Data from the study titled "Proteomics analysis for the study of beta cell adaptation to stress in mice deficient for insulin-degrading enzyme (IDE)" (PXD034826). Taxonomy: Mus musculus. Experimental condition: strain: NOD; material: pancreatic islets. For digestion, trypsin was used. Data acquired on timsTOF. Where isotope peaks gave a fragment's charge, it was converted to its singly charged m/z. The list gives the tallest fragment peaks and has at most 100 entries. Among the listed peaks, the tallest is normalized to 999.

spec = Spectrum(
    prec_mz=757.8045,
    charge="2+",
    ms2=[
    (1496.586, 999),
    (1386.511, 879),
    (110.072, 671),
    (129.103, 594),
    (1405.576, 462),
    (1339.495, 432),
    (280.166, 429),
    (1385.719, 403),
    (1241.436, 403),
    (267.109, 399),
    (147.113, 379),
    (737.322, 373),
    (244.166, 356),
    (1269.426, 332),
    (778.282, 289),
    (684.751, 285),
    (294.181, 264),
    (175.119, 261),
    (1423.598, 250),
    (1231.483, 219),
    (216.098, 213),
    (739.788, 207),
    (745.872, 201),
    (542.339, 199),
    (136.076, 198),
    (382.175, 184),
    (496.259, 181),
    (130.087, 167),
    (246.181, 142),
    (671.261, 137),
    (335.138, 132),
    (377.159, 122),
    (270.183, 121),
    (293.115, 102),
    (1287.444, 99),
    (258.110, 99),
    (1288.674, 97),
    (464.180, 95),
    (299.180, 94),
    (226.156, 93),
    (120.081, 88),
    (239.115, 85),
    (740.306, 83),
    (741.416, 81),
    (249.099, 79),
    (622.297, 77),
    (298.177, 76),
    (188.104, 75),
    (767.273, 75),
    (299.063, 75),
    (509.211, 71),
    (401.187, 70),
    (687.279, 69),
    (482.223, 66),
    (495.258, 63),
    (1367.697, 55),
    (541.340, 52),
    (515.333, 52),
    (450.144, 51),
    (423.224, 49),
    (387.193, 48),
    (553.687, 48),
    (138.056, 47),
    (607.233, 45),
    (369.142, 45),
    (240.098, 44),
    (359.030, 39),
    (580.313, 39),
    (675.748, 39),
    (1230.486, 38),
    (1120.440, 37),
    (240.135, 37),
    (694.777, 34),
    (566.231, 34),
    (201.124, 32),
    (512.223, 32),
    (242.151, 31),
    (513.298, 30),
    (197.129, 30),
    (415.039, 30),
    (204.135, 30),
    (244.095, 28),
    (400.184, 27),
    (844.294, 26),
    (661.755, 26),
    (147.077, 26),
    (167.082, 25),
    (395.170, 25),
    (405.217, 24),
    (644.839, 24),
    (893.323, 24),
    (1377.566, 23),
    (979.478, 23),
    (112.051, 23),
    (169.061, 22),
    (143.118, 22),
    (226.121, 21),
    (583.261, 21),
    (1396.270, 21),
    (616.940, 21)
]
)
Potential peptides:
1. HEQNIDC(+57.02)GGGYVK with a calcium ion in place of two protons (+37.947 Da) (unlocalised) (confidence 90%)
Protein match: Calreticulin (Calr, P14211)
Residues: 99-111
Neutral mass: 1513.594 Da
Assigned peaks:
* 110.072 = imm. H
* 129.103 = y1-H2O
* 1241.436 = a11
* 267.109 = b2
* 147.113 = y1
* 1269.426 = b11
* 684.751 = b12++
* 1231.483 = y11-NH3
* 136.076 = imm. Y
* 130.087 = y1-NH3
* 246.181 = y2
* 335.138 = int GGGY
* 377.159 = b3-H2O
* 239.115 = a2
* 249.099 = b2-H2O
* 622.297 = b5
* 509.211 = b4
* 553.687 = b10++
* 580.313 = y6
* 675.748 = b12-H2O++
* 1230.486 = y11-H2O
* 1120.440 = y10
* 395.170 = b3
* 893.323 = y8
* 1377.566 = y12